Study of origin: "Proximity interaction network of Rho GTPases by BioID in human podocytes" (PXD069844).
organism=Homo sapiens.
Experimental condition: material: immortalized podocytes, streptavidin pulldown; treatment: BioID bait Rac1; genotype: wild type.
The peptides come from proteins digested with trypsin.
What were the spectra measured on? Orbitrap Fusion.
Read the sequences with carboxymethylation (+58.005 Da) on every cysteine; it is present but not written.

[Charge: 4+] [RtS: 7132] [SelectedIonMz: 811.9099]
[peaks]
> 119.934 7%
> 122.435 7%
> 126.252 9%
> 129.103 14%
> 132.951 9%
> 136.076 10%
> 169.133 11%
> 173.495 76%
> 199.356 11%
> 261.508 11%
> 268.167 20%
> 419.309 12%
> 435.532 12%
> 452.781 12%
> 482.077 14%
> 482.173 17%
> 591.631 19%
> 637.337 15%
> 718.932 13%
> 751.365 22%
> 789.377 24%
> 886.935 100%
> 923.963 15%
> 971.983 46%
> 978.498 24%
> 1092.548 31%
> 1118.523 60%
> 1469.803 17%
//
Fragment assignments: 1118.52 is y10 | 886.94 is y16++ | 591.63 is y16+++ | 971.98 is y18++ | 751.37 is b7 | 978.50 is b9 | 1092.55 is b10 | 268.17 is internal PLG
Sequence: APEEPNIQVNPLGIPVNSKEPEEVATCVGR (confidence 60%)
Observed mass: 3243.610 Da